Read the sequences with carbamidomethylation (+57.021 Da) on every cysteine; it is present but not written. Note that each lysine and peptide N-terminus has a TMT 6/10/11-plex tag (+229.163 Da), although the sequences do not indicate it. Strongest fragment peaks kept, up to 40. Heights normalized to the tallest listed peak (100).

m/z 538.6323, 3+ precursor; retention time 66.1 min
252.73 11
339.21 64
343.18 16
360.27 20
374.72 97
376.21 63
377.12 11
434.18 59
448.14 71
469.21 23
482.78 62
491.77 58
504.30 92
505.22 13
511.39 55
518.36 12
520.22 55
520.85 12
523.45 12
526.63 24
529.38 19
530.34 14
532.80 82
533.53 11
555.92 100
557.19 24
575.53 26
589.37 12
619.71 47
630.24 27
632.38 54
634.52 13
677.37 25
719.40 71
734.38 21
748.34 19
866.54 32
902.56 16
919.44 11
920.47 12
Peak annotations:
376.21,y1+
504.30,y2+
252.73,y2++
632.38,y4+
719.40,y5+
360.27,y5++
866.54,y6+
434.18,y6++
469.21,y7++
677.37,b3+
339.21,b3++
748.34,b4+
374.72,b4++
448.14,b5++
491.77,b6++
520.22,b7++
555.92,b8++
920.47,y7-NH3+
482.78,b6-H2O++
511.39,b7-H2O++
619.71,b9++ or y9++
532.80,parent-H2O+++
377.12,y1+ M+1
505.22,y2+ M+1
ID: FYHAFSGAQK 0.99
Error: -1.0 ppm
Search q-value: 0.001
Order not shown by the fragments: F1-H3

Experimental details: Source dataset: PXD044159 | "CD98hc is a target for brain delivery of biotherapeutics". The material is from Homo sapiens. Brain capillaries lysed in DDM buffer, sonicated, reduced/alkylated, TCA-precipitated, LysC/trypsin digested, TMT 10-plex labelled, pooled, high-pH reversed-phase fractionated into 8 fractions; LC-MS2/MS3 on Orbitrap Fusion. enzyme=trypsin. Acquired on Orbitrap Fusion with CID. The fragment scans are low resolution (about ±0.5 m/z).